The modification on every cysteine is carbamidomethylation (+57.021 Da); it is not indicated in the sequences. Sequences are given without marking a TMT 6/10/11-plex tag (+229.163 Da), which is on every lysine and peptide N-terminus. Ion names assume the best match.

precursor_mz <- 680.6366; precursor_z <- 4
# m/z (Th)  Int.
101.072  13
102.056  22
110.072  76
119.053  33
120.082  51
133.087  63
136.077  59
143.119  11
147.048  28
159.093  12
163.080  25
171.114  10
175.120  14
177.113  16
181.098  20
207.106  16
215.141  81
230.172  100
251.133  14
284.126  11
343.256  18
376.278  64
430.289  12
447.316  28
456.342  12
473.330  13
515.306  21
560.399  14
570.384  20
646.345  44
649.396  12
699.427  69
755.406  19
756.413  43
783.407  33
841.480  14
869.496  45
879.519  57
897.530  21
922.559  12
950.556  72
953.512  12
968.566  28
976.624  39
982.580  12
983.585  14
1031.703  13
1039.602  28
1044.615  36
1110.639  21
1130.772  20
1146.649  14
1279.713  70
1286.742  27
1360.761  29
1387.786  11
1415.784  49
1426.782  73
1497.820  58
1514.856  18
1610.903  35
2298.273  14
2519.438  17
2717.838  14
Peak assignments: nothing assigned
Proposed sequence: unassigned

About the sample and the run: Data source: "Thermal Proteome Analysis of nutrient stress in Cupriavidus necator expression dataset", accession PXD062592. This sample is of Cupriavidus necator H16 origin. Sample conditions: strain: H16; material: cells. Peptides were produced with trypsin as the protease. MS used: Q Exactive. The peak lists were processed by MaxQuant, which moves fragments of known charge to their 1+ m/z.